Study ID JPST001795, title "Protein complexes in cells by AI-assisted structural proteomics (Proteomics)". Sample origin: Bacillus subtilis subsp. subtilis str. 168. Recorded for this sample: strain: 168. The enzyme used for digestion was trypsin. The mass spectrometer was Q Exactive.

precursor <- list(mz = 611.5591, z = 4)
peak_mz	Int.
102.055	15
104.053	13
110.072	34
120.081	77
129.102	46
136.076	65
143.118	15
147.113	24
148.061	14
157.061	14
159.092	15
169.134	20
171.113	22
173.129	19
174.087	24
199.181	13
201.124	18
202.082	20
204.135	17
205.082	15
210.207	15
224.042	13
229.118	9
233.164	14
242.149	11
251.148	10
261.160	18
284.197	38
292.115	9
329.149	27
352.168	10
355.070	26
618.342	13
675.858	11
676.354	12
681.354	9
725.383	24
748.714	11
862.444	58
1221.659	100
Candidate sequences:
1) NSSLSKEEAFDFLIHSLYGTGK | 90%
PTMs: none | Molecular formula: C110H167N27O36 | Explained intensity: 55% | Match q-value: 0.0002 | Source protein: Pyrroline-5-carboxylate reductase 3 (proG, Q00777) | Protein positions: 191-212 | Order taken from the database: N1-S2, S3-L4, S5-F10, F12-I14, S16-T20
Ion assignments:
immonium E: 102.055
immonium H: 110.072
immonium F: 120.081
y1-H2O: 129.102
immonium Y: 136.076
y1: 147.113
internal-SL-CO: 173.129
a2: 174.087
internal-SL: 201.124
b2: 202.082
y2: 204.135
internal-FL-CO: 233.164
internal-IH: 251.148
internal-FL: 261.160
y11 2+: 618.342
y12 2+: 675.858
y18 3+: 681.354
y7: 725.383
y8: 862.444